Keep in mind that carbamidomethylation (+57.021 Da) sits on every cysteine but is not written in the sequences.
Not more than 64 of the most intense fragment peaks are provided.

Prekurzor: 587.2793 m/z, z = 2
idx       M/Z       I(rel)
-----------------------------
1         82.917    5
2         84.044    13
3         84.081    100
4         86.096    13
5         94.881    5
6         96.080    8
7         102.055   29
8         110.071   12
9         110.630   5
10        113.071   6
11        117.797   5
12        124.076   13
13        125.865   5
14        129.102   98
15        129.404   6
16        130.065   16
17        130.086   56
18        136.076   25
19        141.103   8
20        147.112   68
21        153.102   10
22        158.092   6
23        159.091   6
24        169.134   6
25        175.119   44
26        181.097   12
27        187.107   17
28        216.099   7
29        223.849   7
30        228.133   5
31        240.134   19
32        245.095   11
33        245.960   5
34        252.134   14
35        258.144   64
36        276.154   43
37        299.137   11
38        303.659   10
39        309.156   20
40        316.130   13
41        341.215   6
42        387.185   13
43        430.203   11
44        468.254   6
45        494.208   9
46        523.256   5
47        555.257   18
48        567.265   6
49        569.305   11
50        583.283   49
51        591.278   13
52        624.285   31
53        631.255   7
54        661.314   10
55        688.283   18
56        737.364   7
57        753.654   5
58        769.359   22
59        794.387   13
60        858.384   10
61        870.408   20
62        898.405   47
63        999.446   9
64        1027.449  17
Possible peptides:
1. VPRDDWEEK [0.99]
Modified residues: none
Elemental formula: C51H76N14O18
Mass error: -1.8 ppm
Intensity explained: 59%
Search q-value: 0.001
Protein: Matrin-3 (MATR3, P43243)
Order not fixed by the main ion series: V1-D4
Assigned peaks:
  147.11 y1
  276.15 y2
  591.28 y4
  468.25 b4
  583.28 b5
  769.36 b6
  898.41 b7
  1027.45 b8
  129.10 y1-H2O
  130.09 y1-NH3
  258.14 y2-H2O
  387.19 y3-H2O
  688.28 y5-H2O
  169.13 a2
  870.41 a7
  999.45 a8
  84.04 immonium E-H2O
  84.08 immonium K-NH3
  102.06 immonium E
  159.09 immonium W

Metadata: The study's record names Caenorhabditis elegans and Homo sapiens. Proteins were subjected to digestion with trypsin. Precursors were fragmented using HCD; instrument: Q Exactive HF.